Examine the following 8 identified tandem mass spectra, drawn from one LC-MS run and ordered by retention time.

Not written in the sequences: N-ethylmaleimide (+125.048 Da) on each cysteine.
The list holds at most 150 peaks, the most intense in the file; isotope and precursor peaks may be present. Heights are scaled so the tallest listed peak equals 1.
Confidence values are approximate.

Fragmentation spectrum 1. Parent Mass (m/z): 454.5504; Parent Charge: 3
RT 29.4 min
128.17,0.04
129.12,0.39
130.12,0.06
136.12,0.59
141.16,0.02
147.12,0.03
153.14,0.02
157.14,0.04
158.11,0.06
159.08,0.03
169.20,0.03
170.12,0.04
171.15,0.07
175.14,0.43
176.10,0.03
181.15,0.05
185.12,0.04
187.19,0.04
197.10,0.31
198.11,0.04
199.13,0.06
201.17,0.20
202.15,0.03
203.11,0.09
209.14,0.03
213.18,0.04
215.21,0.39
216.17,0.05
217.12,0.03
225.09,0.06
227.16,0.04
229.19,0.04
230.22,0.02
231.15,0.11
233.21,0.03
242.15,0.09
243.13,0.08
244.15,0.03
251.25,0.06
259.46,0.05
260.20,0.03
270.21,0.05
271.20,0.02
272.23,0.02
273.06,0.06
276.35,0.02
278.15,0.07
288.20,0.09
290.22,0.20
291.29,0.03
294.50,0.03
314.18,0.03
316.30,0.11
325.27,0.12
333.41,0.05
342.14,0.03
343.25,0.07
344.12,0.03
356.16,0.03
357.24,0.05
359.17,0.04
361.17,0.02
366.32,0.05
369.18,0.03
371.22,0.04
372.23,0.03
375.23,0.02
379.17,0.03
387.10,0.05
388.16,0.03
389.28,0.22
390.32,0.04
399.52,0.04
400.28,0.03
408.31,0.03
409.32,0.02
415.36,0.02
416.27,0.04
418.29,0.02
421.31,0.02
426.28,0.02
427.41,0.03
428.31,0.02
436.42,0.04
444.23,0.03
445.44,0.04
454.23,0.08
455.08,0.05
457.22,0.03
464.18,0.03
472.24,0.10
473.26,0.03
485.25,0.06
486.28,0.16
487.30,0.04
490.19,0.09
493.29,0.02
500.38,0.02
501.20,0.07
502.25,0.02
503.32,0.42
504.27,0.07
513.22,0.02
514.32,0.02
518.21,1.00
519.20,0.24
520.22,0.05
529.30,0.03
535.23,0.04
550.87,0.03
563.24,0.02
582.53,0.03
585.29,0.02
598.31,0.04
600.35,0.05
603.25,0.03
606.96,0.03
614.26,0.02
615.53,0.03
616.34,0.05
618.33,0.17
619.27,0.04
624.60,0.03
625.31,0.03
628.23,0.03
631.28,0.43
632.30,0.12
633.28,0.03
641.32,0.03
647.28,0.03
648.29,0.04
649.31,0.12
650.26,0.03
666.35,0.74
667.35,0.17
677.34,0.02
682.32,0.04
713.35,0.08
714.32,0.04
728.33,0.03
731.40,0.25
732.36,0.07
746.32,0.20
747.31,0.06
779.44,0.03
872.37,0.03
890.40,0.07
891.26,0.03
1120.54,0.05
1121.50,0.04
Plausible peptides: {"LKTEGSDLCDR": "high"}
Intensity explained: 31%
Backbone bonds with an ion: 9 of 10
Ions assigned: 175.14 is y1, 242.15 is b2, 290.22 is y2, 316.30 is y4++, 325.27 is b3-H2O, 343.25 is b3, 472.24 is b4, 473.26 is b4 isotope, 518.21 is y3, 519.20 is y3 isotope, 529.30 is b5, 616.34 is b6, 631.28 is y4, 632.30 is y4 isotope, 731.40 is b7, 732.36 is b7 isotope, 746.32 is y5, 747.31 is y5 isotope, 890.40 is y7, 891.26 is y7 isotope, 1120.54 is y9, 1121.50 is y9 isotope

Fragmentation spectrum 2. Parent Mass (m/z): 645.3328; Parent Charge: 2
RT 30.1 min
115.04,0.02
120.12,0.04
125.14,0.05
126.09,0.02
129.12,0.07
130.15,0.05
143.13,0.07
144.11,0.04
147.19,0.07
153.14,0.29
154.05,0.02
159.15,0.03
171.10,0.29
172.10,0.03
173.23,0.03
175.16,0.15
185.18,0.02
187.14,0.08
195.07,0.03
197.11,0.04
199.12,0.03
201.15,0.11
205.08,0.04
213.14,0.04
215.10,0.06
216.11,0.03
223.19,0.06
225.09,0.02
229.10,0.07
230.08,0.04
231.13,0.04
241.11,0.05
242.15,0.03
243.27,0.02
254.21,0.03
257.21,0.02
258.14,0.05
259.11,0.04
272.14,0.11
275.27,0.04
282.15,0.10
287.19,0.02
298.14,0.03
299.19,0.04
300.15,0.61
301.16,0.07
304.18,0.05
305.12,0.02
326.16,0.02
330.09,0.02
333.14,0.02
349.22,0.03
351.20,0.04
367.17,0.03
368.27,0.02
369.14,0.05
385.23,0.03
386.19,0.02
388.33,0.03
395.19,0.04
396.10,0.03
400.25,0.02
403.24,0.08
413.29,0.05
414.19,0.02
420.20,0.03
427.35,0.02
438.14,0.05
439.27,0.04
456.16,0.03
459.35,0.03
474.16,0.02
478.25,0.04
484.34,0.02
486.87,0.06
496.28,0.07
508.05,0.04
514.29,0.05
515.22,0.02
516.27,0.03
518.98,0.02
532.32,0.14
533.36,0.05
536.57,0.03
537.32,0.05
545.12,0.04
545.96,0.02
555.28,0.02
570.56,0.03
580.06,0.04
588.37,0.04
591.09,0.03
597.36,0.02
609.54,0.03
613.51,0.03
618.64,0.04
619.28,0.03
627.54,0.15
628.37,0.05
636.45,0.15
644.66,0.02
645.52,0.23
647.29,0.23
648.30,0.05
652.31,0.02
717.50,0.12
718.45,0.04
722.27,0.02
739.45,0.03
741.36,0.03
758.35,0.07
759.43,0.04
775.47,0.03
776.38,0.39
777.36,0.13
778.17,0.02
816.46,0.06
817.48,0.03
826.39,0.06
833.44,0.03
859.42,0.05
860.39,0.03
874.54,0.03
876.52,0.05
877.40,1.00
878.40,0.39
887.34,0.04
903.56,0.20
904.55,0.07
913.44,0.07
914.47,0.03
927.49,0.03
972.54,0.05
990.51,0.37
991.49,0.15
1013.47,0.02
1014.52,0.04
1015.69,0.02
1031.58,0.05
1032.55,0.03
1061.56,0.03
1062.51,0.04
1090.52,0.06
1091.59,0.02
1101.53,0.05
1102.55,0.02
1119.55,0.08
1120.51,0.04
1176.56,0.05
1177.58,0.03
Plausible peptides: {"GEILSEEEQKK": "fairly high"}
Intensity explained: 38%
Backbone bonds with an ion: 7 of 10
Organism: Mus musculus
Ions assigned: 129.12 is y1-H2O, 147.19 is y1, 159.15 is a2, 187.14 is b2, 257.21 is y2-H2O, 258.14 is y2-NH3, 272.14 is a3, 275.27 is y2, 282.15 is b3-H2O, 300.15 is b3, 395.19 is b4-H2O, 403.24 is y3, 413.29 is b4, 514.29 is y4-H2O, 532.32 is y4, 533.36 is y4 isotope, 636.45 is parent-H2O++, 758.35 is b7, 759.43 is b7 isotope, 877.40 is y7, 878.40 is y7 isotope, 887.34 is b8, 972.54 is y8-H2O, 990.51 is y8, 991.49 is y8 isotope

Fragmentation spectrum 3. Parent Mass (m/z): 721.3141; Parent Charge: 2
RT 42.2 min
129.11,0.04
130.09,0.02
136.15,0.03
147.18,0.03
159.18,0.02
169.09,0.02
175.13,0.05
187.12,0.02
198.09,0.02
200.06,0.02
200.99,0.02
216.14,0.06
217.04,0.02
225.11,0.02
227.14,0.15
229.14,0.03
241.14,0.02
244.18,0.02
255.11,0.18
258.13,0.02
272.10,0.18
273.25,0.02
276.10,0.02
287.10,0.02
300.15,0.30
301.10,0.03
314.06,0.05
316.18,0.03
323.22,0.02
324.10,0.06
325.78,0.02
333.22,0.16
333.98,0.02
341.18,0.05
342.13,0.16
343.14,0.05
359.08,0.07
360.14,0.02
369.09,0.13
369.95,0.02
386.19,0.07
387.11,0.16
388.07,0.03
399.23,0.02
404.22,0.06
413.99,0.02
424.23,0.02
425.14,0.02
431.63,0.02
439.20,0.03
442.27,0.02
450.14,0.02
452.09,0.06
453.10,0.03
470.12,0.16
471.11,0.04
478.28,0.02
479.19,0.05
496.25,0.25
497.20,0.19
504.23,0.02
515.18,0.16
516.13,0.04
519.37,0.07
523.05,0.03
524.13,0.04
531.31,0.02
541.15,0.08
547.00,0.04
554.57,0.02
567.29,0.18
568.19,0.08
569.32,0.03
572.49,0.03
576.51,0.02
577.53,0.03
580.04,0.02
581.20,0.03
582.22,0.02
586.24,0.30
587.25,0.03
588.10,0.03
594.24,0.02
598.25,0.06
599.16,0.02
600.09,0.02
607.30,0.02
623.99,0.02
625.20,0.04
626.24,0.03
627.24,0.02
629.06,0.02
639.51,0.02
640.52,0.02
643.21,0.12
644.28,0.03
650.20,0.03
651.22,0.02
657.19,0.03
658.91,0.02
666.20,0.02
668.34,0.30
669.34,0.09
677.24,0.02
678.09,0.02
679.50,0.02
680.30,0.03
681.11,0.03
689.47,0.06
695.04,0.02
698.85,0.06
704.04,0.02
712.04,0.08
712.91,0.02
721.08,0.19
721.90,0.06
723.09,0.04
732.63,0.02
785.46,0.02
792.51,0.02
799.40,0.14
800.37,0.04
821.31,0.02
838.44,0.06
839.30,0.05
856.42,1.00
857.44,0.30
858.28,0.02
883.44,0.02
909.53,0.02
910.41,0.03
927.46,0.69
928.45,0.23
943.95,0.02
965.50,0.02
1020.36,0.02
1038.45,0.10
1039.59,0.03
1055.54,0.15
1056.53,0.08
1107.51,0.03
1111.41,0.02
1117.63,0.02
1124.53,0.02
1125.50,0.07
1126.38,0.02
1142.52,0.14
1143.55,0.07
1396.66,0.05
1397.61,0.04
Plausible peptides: {"CASQAGMTAYGTR": "high"}
Intensity explained: 59%
Backbone bonds with an ion: 10 of 12
Ions assigned: 136.15 is imm Y, 175.13 is y1, 200.99 is a1, 258.13 is y2-H2O, 272.10 is a2, 300.15 is b2, 316.18 is y3-NH3, 333.22 is y3, 359.08 is a3, 369.09 is b3-H2O, 369.95 is b3-H2O isotope, 387.11 is b3, 388.07 is b3 isotope, 479.19 is y4-NH3, 496.25 is y4, 515.18 is b4, 516.13 is b4 isotope, 567.29 is y5, 586.24 is b5, 587.25 is b5 isotope, 625.20 is b6-H2O, 643.21 is b6, 644.28 is b6 isotope, 668.34 is y6, 669.34 is y6 isotope, 799.40 is y7, 800.37 is y7 isotope, 838.44 is y8-H2O, 856.42 is y8, 857.44 is y8 isotope, 910.41 is y9-NH3, 927.46 is y9, 928.45 is y9 isotope, 1038.45 is y10-NH3, 1039.59 is y10-NH3 isotope, 1055.54 is y10, 1056.53 is y10 isotope, 1125.50 is y11-NH3, 1126.38 is y11-NH3 isotope, 1142.52 is y11, 1143.55 is y11 isotope

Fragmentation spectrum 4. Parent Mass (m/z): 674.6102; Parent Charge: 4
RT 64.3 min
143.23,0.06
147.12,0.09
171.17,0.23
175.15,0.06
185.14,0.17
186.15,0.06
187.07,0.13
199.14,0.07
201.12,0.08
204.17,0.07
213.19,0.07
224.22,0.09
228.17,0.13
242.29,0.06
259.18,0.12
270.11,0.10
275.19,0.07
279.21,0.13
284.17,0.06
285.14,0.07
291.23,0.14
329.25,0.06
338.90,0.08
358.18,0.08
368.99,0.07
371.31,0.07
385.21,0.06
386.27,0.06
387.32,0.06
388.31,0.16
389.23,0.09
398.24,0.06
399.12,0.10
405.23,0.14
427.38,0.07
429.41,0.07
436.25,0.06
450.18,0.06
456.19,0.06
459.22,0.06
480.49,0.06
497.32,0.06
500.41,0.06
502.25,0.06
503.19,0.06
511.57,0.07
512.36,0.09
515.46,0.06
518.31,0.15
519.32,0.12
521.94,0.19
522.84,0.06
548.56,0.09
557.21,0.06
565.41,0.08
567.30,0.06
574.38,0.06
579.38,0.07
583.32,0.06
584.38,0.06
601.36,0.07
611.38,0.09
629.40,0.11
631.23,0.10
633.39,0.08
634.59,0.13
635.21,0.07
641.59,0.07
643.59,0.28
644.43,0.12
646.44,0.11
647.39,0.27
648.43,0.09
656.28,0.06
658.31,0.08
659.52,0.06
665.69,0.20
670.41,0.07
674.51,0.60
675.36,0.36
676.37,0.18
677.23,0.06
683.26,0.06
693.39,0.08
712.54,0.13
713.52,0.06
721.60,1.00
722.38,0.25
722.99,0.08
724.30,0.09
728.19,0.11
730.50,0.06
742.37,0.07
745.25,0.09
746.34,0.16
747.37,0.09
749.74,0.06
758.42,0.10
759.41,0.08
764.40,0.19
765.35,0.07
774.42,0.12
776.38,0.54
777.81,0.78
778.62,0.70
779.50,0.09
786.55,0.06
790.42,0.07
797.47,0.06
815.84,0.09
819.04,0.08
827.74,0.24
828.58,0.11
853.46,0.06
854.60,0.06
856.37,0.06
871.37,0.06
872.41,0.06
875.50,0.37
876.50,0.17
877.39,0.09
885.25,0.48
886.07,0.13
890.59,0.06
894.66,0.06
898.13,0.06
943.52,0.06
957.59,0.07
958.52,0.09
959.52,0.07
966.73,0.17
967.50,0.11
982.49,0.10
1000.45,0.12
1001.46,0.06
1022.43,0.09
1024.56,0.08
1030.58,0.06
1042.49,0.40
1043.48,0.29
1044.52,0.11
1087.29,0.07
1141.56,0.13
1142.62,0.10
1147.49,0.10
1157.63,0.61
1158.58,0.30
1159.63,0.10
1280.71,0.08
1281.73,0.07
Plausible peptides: {"[Acetyl]-VKETTYYDVLGVKPNATQEELKK": "high"}
Intensity explained: 37%
Backbone bonds with an ion: 16 of 22
Ions assigned: 147.12 is y1, 259.18 is y4++, 270.11 is b2, 275.19 is y2, 388.31 is y3, 521.94 is b8++, 583.32 is b5-H2O, 601.36 is b5, 629.40 is y5-NH3, 643.59 is y11++, 646.44 is y5, 647.39 is b11-H2O++, 721.60 is y13++, 746.34 is b6-H2O, 764.40 is b6, 765.35 is b6 isotope, 774.42 is y6, 777.81 is y14++, 827.74 is y15++, 875.50 is y7, 876.50 is y7 isotope, 885.25 is y16++, 966.73 is y17++, 1042.49 is b8, 1043.48 is b8 isotope, 1141.56 is b9, 1142.62 is b9 isotope, 1157.63 is y10, 1158.58 is y10 isotope

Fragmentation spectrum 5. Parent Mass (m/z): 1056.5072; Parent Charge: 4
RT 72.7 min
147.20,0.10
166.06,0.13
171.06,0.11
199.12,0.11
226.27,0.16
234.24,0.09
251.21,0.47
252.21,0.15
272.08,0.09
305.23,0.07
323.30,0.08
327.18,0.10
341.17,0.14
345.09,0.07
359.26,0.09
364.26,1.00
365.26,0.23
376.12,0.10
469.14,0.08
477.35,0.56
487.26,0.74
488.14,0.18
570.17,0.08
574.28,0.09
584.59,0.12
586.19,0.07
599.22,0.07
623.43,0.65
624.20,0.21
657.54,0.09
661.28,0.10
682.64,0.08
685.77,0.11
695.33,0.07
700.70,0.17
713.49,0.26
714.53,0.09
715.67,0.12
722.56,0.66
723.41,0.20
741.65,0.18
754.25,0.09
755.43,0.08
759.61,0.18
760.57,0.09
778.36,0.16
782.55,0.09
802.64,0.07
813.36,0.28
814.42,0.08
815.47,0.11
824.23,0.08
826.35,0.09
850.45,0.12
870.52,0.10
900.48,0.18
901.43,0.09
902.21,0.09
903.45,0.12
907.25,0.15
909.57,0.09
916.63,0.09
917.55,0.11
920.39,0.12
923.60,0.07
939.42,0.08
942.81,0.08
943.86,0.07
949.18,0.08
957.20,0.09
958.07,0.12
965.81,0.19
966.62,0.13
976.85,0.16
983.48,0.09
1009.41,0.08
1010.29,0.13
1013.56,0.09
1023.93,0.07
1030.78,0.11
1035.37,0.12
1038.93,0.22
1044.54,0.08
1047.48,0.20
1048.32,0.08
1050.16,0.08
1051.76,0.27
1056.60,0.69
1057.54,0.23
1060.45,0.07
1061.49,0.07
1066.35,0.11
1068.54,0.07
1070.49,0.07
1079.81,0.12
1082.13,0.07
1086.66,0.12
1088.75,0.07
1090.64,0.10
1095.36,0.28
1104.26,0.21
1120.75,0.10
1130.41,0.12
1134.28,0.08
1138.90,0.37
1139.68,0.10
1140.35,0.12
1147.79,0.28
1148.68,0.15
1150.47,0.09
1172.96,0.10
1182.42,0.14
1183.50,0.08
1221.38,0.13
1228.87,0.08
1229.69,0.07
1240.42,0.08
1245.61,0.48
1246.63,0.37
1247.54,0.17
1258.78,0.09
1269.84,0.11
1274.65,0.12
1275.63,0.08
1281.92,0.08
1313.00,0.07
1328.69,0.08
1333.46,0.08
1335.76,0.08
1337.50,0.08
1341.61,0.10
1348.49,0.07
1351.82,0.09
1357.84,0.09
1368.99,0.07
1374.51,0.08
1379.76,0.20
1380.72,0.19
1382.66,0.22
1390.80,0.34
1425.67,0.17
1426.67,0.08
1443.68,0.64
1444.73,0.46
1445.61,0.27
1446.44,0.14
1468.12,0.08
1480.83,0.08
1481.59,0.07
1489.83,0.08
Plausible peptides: {"IHLLPDLLQQSHSSSTSSTSSSPSSSQPTPTM[Oxidation]SPQTPQDK": "fairly high"}
Intensity explained: 37%
Backbone bonds with an ion: 14 of 39
Ions assigned: 147.20 is y1, 251.21 is b2, 364.26 is b3, 365.26 is b3 isotope, 477.35 is b4, 487.26 is y4, 488.14 is y4 isotope, 623.43 is y11++, 722.56 is y13++, 802.64 is b7, 813.36 is y7, 814.42 is y7 isotope, 900.48 is y8, 901.43 is y8 isotope, 1047.48 is y9, 1048.32 is y9 isotope, 1104.26 is b21++, 1147.79 is b22++, 1245.61 is y11, 1246.63 is y11 isotope, 1258.78 is b11, 1390.80 is b27++, 1425.67 is y13-H2O, 1443.68 is y13, 1444.73 is y13 isotope, 1480.83 is b29-H2O++, 1489.83 is b29++

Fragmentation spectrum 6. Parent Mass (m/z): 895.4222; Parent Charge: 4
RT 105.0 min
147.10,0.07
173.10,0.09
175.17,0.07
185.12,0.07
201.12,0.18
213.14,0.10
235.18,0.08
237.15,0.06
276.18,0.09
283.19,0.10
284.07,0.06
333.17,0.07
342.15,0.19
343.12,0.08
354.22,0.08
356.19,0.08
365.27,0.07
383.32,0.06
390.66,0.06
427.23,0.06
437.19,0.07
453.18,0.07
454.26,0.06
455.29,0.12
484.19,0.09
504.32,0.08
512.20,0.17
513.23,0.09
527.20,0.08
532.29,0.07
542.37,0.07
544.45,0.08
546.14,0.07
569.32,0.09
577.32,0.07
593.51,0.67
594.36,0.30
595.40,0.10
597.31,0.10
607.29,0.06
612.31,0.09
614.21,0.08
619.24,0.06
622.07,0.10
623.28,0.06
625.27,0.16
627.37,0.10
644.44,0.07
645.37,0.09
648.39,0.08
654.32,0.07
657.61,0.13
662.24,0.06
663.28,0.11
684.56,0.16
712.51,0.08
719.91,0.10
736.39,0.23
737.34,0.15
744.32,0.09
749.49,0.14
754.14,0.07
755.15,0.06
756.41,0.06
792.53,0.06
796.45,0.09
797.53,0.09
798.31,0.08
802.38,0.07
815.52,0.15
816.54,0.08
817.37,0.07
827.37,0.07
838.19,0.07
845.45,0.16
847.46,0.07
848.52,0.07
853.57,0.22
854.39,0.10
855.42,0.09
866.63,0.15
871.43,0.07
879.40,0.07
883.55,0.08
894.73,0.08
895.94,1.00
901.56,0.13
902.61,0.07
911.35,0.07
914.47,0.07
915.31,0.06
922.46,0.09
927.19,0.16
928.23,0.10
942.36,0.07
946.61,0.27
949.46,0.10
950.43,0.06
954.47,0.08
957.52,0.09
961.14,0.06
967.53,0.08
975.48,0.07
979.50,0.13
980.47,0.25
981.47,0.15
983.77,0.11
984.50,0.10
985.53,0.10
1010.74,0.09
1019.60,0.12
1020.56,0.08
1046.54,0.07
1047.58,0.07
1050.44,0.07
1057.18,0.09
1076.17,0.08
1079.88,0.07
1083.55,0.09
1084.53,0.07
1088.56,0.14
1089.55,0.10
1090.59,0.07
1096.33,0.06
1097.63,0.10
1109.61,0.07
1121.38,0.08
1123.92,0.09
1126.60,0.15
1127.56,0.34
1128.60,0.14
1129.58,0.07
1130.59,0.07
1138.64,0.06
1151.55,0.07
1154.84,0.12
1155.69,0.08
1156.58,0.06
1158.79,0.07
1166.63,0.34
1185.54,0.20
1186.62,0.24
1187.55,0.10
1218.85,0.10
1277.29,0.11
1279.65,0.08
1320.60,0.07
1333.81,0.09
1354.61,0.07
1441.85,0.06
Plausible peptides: {"AEGSDVANAVLDGADCIM[Oxidation]LSGETAKGDYPLEAVR": "fairly high"}
Intensity explained: 11%
Backbone bonds with an ion: 13 of 33
Ions assigned: 175.17 is y1, 201.12 is b2, 684.56 is y6, 744.32 is b8, 815.52 is b9, 816.54 is b9 isotope, 847.46 is y7, 853.57 is y16++, 914.47 is b10, 927.19 is y17++, 983.77 is y18++, 1019.60 is y9, 1020.56 is y9 isotope, 1097.63 is y19++, 1218.85 is y11

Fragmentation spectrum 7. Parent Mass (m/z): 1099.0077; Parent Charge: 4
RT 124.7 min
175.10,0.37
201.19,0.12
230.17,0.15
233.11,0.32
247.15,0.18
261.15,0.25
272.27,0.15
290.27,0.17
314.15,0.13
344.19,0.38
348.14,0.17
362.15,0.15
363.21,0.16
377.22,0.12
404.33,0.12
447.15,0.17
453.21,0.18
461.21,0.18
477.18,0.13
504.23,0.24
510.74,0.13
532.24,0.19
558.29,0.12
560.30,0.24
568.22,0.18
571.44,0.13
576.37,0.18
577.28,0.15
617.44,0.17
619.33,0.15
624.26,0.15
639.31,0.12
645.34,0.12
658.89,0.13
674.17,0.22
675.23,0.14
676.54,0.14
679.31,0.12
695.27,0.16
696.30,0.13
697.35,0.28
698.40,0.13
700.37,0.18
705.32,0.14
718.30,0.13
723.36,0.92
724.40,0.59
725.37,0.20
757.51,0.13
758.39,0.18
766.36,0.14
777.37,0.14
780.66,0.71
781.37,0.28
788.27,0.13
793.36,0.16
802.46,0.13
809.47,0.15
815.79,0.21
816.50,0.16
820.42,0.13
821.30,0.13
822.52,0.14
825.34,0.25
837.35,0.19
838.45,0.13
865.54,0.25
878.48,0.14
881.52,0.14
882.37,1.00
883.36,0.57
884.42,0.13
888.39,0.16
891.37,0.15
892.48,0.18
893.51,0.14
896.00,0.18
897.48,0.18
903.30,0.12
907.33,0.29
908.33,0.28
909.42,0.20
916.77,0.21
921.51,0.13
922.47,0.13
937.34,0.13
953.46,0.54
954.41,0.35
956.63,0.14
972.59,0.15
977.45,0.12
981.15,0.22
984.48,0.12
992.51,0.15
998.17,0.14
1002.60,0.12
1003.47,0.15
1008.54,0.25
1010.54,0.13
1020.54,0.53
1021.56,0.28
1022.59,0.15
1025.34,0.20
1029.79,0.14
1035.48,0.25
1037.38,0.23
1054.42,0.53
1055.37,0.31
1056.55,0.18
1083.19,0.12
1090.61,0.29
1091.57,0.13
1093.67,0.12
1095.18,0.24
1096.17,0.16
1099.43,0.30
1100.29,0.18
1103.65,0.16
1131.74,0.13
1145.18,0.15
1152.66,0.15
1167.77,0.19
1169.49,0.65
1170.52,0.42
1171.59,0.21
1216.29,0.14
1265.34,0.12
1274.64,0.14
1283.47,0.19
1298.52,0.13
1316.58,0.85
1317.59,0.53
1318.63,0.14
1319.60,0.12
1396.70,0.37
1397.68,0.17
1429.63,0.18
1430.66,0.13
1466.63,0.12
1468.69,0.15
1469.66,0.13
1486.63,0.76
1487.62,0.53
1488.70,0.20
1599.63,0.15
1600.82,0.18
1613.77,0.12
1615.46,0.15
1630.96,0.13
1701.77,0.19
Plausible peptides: {"FPSEYVPTVFDNYAVTVM[Oxidation]IGGEPYTLGLFDTAGQEDYDR": "high"}
Intensity explained: 40%
Backbone bonds with an ion: 22 of 38
Organism: Homo sapiens
Ions assigned: 175.10 is y1, 290.27 is y2, 314.15 is b3-H2O, 453.21 is y3, 461.21 is b4, 568.22 is y4, 624.26 is b5, 679.31 is y5-H2O, 697.35 is y5, 698.40 is y5 isotope, 705.32 is b6-H2O, 723.36 is b6, 820.42 is b7, 825.34 is y6, 882.37 is y7, 883.36 is y7 isotope, 921.51 is b8, 953.46 is y8, 954.41 is y8 isotope, 981.15 is y17++, 992.51 is a9, 1020.54 is b9, 1021.56 is b9 isotope, 1054.42 is y9, 1055.37 is y9 isotope, 1152.66 is b21++, 1169.49 is y10, 1170.52 is y10 isotope, 1298.52 is y11-H2O, 1316.58 is y11, 1317.59 is y11 isotope, 1396.70 is b12, 1429.63 is y12, 1430.66 is y12 isotope, 1468.69 is y13-H2O, 1486.63 is y13, 1487.62 is y13 isotope, 1613.77 is y29++ or b14-NH3

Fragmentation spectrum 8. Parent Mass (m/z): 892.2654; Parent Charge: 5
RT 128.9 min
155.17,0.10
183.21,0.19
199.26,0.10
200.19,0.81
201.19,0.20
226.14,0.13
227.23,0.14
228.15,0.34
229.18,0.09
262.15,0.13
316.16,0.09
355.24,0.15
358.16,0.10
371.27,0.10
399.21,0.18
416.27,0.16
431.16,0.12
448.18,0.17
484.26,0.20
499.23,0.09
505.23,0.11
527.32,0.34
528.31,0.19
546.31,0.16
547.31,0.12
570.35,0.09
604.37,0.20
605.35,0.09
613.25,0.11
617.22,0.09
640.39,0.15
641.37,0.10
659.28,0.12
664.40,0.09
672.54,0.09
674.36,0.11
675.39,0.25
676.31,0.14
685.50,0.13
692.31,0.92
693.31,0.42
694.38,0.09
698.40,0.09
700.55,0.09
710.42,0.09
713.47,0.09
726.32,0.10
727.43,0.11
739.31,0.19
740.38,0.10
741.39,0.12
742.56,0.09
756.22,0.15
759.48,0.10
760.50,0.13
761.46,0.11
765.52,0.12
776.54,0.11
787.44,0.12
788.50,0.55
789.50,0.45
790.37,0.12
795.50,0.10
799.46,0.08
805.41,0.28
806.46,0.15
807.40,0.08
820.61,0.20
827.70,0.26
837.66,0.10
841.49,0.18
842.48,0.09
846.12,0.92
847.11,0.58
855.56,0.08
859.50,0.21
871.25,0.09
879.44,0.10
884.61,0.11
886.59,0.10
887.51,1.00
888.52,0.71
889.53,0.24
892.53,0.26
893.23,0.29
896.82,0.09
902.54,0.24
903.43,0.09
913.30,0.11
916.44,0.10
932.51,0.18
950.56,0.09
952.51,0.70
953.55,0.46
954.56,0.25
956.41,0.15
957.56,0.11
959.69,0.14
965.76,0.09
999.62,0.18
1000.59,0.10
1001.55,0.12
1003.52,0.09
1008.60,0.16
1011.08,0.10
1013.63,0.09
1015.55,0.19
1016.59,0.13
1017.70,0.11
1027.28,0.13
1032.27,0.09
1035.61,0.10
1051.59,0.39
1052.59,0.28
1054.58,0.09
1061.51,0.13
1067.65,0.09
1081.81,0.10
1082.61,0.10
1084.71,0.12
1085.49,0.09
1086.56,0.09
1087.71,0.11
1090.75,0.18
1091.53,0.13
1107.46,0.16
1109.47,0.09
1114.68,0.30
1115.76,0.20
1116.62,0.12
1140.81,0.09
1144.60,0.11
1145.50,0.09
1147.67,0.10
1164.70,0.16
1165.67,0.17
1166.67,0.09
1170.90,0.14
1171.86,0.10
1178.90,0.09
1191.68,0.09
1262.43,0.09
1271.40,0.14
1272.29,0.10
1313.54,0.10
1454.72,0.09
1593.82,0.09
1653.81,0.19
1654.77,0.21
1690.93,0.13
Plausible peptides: {"NIPPYFVALVPQEEELDDQKIQVTPPGFQLVFLPFADDK": "fairly high"}
Intensity explained: 30%
Backbone bonds with an ion: 13 of 38
Organism: Homo sapiens
Ions assigned: 200.19 is a2, 228.15 is b2, 262.15 is y2, 431.16 is y4-NH3, 448.18 is y4, 674.36 is y6-H2O, 692.31 is y6, 693.31 is y6 isotope, 787.44 is y7-H2O, 805.41 is y7, 806.46 is y7 isotope, 846.12 is y15++, 902.54 is b8, 903.43 is b8 isotope, 952.51 is y8, 953.55 is y8 isotope, 1015.55 is b9, 1016.59 is b9 isotope, 1051.59 is y9, 1052.59 is y9 isotope, 1114.68 is b10, 1115.76 is b10 isotope, 1147.67 is y10-NH3, 1164.70 is y10, 1593.82 is y14, 1690.93 is y15

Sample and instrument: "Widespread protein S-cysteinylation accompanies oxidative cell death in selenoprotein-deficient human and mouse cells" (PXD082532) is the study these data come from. Species in the dataset: Homo sapiens and Mus musculus. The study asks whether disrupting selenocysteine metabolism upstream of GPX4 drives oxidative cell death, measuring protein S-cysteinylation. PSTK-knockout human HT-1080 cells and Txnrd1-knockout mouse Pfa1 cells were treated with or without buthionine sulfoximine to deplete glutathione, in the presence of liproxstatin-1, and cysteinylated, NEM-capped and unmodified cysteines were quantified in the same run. Sample conditions: extract: in-gel tryptic digest. The enzyme used for digestion was trypsin. Instrument and fragmentation method: Orbitrap Fusion Lumos, HCD. MS2 resolution: low (0.5 m/z tolerance).